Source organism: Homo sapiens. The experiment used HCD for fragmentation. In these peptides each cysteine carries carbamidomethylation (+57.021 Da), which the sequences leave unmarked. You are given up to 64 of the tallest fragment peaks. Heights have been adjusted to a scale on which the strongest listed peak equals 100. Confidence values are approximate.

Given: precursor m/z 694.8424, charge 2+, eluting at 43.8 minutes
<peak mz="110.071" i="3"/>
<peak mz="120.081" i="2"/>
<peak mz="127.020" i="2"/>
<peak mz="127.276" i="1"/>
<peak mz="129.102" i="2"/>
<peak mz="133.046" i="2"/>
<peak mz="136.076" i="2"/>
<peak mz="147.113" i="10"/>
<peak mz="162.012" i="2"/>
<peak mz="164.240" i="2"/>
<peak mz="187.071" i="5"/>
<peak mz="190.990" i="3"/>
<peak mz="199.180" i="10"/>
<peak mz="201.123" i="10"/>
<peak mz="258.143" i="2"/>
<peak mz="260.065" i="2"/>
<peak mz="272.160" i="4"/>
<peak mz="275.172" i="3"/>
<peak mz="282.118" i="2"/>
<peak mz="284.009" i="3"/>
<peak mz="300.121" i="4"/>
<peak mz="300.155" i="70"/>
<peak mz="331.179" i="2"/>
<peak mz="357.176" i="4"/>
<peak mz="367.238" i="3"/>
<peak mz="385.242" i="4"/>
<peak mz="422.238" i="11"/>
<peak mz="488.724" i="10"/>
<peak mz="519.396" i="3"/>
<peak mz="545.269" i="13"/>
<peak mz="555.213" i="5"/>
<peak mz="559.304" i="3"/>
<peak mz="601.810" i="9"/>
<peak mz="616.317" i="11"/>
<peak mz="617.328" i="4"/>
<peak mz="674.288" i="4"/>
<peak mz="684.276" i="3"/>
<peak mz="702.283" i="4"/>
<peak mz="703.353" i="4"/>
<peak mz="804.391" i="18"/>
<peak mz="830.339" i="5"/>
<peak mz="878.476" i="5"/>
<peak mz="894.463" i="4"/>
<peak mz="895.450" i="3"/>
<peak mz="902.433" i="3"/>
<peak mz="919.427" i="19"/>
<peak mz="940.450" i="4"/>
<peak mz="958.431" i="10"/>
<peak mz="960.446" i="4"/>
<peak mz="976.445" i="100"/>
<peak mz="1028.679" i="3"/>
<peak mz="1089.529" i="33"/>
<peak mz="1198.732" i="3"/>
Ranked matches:
  ADIIGDTSGHFQK | confident
Modified residues: none | Elemental formula: C60H93N17O21 | Calculated monoisotopic mass: 1387.6732 Da | Mass error: -2.1 ppm | Organism: Homo sapiens | Measured neutral mass: 1387.670 Da
Fragment annotation: 110.071 is immonium H, 120.081 is immonium F, 129.102 is y1-H2O, 147.113 is y1, 187.071 is b2, 258.143 is y2-NH3, 272.160 is a3, 275.172 is y2, 282.118 is internal-SGH, 300.155 is b3, 422.238 is y3, 488.724 is y9++, 545.269 is y10++, 601.810 is y11++, 616.317 is y5, 703.353 is y6, 804.391 is y7, 919.427 is y8, 958.431 is y9-H2O, 976.445 is y9, 1089.529 is y10